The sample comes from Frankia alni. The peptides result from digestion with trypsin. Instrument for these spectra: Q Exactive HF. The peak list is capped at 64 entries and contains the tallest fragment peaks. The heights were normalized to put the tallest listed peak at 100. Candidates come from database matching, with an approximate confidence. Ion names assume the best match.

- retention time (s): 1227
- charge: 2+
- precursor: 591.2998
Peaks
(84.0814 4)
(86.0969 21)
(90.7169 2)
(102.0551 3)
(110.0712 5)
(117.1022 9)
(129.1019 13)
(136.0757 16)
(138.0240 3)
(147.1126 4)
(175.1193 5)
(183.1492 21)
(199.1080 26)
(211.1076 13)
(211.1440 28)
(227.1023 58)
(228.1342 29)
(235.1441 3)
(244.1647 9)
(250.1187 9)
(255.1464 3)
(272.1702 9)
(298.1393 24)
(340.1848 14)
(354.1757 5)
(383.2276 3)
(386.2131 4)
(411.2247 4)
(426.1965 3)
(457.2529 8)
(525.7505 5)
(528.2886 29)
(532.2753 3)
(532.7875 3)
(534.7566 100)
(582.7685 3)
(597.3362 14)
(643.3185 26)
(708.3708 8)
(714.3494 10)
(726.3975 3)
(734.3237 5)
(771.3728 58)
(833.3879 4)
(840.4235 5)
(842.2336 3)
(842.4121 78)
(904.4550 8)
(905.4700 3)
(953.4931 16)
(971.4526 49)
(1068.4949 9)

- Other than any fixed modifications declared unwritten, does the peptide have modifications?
  The answer is no.

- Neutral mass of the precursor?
  Computed: 1180.585 Da. Method: (m/z − 1.00728) × 2.

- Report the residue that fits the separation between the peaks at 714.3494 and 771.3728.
  Peak-to-peak difference 57.0234; matches glycine (G), residue mass 57.0215.

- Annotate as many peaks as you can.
  175.1193 (y1); 272.1702 (y2); 386.2131 (y3); 457.2529 (y4); 528.2886 (y5); 643.3185 (y6); 714.3494 (y7); 771.3728 (y8); 842.4121 (y9); 971.4526 (y10); 1068.4949 (y11); 534.7566 (y11++); 211.1440 (b2); 340.1848 (b3); 411.2247 (b4); 255.1464 (y2-NH3); 525.7505 (y11-H2O++); 183.1492 (a2); 383.2276 (a4); 199.1080 (internal PE-CO); 227.1023 (internal PE); 298.1393 (internal PEA); 354.1757 (internal AANP); 426.1965 (internal PEAGA); 86.0969 (immonium L/I); 102.0551 (immonium E)

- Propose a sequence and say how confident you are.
  LPEAGADAANPR
Assignment confidence: confident, 99%